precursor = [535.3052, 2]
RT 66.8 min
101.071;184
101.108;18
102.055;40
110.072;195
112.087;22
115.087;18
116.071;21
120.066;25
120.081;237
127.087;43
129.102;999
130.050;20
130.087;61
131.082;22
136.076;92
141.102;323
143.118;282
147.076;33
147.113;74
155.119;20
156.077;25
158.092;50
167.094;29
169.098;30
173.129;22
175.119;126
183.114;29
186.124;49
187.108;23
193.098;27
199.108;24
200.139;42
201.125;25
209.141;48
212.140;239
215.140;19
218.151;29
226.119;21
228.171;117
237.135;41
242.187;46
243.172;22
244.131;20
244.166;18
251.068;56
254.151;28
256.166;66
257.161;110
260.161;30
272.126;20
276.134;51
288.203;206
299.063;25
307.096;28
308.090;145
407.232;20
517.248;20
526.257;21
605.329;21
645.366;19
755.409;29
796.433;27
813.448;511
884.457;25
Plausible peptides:
#1 [Carbamidomethyl]-AKPALEDLR (prob. 40%)
What each peak is: a(1) at 101.071, imm K at 101.108, imm E at 102.055, imm R-NH3 at 112.087, y(1)-NH3 at 158.092, y(1) at 175.119, b(2) at 257.161, y(2) at 288.203, y(7)++ at 407.232, y(7) at 813.448

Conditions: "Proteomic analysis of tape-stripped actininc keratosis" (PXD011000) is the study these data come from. Organism of origin: Homo sapiens. Sample conditions: material: skin stratum corneum (tape strip); clinical group: actinic keratosis lesion. Proteolytic enzyme: trypsin. Acquisition details: instrument Q Exactive, fragmentation HCD.